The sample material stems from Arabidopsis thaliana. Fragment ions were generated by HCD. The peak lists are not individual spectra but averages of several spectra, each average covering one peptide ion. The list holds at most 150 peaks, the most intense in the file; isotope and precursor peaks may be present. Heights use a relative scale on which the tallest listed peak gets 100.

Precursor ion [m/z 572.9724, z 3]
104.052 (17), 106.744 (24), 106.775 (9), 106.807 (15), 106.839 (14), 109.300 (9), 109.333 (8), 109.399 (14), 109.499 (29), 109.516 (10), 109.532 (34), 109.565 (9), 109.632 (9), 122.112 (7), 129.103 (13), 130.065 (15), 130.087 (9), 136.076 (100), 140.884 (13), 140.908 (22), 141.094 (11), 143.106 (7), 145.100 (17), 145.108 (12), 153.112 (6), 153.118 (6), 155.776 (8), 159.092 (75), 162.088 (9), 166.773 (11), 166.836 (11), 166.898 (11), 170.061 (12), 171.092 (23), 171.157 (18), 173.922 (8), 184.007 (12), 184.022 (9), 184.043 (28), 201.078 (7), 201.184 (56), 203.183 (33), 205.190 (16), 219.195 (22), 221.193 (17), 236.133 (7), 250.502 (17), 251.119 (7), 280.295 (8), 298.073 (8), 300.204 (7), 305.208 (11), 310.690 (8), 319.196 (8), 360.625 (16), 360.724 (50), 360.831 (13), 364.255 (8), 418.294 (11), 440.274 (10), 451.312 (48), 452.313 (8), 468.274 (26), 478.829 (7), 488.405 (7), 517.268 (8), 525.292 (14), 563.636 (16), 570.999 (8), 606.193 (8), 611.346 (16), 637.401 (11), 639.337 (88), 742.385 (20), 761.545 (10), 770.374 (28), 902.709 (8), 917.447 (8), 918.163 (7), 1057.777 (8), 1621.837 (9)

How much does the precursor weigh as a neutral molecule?
1715.895 Da, which is the difference m/z − 1.00728 multiplied by 3.

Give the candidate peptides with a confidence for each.
[+304.2054]-YGNMFYWK[+304.2054]
Chance of being right: 0.99
Other candidates: -

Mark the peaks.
[(104.052, "imm. M"), (136.076, "imm. Y"), (159.092, "imm. W"), (305.208, "tag ion"), (310.690, "y2-NH3++"), (319.196, "y2++"), (440.274, "a1+"), (451.312, "y1+"), (452.313, "y1+ iso1"), (468.274, "b1+"), (525.292, "b2+"), (611.346, "a3+"), (637.401, "y2+"), (639.337, "b3+"), (742.385, "a4+"), (770.374, "b4+"), (917.447, "b5+")]

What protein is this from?
Thylakoid lumenal 15.0 kDa protein 2, chloroplastic (At5g52970, Q9LVV5), residues 184 to 191.